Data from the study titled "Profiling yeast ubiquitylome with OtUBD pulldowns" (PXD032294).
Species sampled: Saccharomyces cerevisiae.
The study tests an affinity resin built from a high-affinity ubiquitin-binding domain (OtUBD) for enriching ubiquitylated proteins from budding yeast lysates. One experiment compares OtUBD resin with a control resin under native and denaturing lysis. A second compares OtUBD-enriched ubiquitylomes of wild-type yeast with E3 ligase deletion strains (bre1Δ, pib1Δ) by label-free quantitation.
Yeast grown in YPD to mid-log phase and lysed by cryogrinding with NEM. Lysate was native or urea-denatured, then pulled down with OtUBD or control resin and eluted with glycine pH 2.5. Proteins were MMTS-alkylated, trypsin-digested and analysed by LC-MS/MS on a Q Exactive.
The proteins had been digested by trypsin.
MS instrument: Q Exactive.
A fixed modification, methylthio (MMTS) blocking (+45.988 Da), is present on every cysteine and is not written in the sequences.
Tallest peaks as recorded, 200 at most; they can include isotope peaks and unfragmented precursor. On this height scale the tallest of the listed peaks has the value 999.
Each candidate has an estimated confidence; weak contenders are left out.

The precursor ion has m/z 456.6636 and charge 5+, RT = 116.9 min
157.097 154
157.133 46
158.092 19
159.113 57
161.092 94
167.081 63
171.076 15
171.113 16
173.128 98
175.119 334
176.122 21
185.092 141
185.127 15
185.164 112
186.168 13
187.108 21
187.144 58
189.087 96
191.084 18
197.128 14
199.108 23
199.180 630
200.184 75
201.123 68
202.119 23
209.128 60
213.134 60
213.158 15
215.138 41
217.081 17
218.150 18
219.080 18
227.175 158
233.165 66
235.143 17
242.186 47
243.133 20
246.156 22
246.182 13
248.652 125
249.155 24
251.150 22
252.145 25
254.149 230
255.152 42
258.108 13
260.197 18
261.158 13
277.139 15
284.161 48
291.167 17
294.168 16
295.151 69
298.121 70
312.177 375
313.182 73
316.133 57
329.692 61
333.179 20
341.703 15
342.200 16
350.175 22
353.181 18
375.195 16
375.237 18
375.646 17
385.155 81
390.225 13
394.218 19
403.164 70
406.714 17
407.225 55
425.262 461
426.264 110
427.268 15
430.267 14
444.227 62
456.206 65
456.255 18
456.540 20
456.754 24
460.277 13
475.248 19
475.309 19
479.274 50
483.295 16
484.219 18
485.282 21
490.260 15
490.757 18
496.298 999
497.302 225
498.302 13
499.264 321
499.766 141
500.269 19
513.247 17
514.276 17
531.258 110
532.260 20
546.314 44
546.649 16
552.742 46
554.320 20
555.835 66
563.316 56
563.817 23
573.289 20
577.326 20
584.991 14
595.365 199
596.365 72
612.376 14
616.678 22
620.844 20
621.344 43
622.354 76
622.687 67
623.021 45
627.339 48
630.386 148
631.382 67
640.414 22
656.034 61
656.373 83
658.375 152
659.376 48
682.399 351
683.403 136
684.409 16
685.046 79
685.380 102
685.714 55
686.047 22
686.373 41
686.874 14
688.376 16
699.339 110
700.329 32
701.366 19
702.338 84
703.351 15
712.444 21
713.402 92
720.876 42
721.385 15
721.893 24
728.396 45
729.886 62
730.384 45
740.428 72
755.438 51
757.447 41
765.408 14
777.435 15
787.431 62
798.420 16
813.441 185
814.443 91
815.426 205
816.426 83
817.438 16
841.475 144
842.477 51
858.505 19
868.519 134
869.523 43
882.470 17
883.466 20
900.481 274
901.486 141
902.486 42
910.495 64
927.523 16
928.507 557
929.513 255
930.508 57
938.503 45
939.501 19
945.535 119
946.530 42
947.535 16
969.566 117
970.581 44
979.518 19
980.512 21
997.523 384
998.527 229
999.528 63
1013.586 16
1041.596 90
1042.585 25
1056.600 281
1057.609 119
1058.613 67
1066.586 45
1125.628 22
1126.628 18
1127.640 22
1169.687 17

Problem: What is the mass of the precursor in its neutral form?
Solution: 2278.282 Da [(m/z − 1.00728) × 5].

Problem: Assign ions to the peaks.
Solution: y(1)+ +R at 175.119, y(2)+ +H at 312.177, y(3)+ +L at 425.262, y(3)++ at 213.134, y(4)+ +A at 496.298, y(4)++ at 248.652, y(5)+ +V at 595.365, y(6)+ +S at 682.399, y(6)++ at 341.703, y(7)+ +M at 813.441, y(7)++ at 407.225, y(8)+ +S at 900.481, y(9)+ +P at 997.523, y(9)++ at 499.264, y(9)+++ at 333.179, y(10)+ +K at 1125.628, y(10)++ at 563.316, y(14)+++ at 546.314, y(16)+++ +LD at 622.354, y(17)+++ +T at 656.034, y(18)+++ +S at 685.046, b(2)+ +IL at 227.175, b(8)+ at 928.507, b(9)+ +L at 1041.596, y(1)-NH3+ at 158.092, y(2)-H2O+ at 294.168, y(2)-NH3+ at 295.151, y(4)-NH3+ at 479.274, y(8)-H2O+ at 882.470, y(9)-H2O+ at 979.518, y(9)-H2O++ at 490.260, y(9)-NH3++ at 490.757, b(8)-H2O+ at 910.495, a(2)+ at 199.180, internal PS-CO at 157.097, internal AL-CO at 157.133, internal SV-CO at 159.113, internal ST-CO at 161.092, internal PS-H2O at 167.081, internal ST-H2O at 171.076, internal VA at 171.113, internal LS-CO at 173.128, internal PS at 185.092, internal AL at 185.127, internal SV at 187.108, internal TL-CO at 187.144, internal ST at 189.087, internal SM-CO at 191.084, internal TL-H2O at 197.128, internal LS at 201.123, internal TL at 215.138, internal SM at 219.080, internal LK at 242.186, internal EL at 243.133, internal LH at 251.150, internal PSM-H2O at 298.121, internal PSM at 316.133, internal PSMS at 403.164, internal KPSM at 444.227, y(1)+ isotope at 176.122, a(2)+ isotope at 200.184, y(4)++ isotope at 249.155, y(2)+ isotope at 313.182, y(3)+ isotope at 426.264, y(3)+ 2nd isotope at 427.268, y(4)+ isotope at 497.302, y(4)+ 2nd isotope at 498.302, y(9)++ isotope at 499.766, y(9)++ 2nd isotope at 500.269, y(14)+++ isotope at 546.649, y(10)++ isotope at 563.817, y(5)+ isotope at 596.365, y(16)+++ isotope at 622.687, y(16)+++ 2nd isotope at 623.021, y(17)+++ isotope at 656.373, y(6)+ isotope at 683.403, y(6)+ 2nd isotope at 684.409, y(18)+++ isotope at 685.380, y(18)+++ 2nd isotope at 685.714, y(18)+++ 3rd isotope at 686.047, y(7)+ isotope at 814.443, y(8)+ isotope at 901.486, y(8)+ 2nd isotope at 902.486, b(8)+ isotope at 929.513, b(8)+ 2nd isotope at 930.508, y(9)+ isotope at 998.527, y(9)+ 2nd isotope at 999.528, y(10)+ isotope at 1126.628, y(10)+ 2nd isotope at 1127.640

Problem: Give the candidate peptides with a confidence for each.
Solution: ILSTLDRELLKPSMSVALHR (confidence 99%)

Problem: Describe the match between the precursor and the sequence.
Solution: The theoretical m/z is 456.6639, which gives an error of -0.7 ppm.

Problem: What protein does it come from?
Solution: 26S proteasome regulatory subunit 6B homolog (RPT3, P33298), residues 122 to 141.

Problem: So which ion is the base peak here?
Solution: mz=496.298; ion=y(4)+; description=the last 4 residues (ALHR), charge 1+